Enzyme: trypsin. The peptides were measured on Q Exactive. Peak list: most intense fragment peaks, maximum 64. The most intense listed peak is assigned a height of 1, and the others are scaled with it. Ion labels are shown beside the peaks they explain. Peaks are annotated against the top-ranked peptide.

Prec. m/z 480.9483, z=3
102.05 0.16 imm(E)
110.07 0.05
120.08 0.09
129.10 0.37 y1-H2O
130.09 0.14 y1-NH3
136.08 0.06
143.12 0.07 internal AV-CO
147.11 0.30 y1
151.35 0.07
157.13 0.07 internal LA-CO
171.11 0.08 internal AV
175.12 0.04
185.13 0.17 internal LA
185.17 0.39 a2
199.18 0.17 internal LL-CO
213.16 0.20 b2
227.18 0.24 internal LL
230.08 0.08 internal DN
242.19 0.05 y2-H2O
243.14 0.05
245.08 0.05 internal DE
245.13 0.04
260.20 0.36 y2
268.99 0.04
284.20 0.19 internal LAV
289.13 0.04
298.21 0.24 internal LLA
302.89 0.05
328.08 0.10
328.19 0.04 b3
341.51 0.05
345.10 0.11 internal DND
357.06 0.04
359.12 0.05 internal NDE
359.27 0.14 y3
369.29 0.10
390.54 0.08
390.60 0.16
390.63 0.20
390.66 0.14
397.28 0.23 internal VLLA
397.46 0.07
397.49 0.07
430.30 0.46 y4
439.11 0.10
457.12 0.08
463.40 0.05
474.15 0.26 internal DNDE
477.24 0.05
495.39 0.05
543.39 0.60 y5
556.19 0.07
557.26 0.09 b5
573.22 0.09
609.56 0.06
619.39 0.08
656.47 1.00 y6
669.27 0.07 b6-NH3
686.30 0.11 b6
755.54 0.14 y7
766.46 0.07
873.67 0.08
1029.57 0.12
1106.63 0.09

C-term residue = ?
It is lysine (K).

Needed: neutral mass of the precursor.
Taking the proton mass 1.00728 off the m/z and then multiplying by 3 gives 1439.823 Da.

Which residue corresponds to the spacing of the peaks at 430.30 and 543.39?
The spacing comes out at 113.09. That corresponds to leucine or isoleucine (L/I), residue mass 113.08.

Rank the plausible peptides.
IVDNDEVLLAVLK, probability 99%

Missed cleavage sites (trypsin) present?
Missed sites: 0.

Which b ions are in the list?
b2, b3, b5 and b6.

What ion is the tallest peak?
That peak, m/z 656.47, is y6: the last 6 residues (LLAVLK), charge 1+.

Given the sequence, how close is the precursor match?
m/z (calc) = 480.9485; error = -0.3 ppm.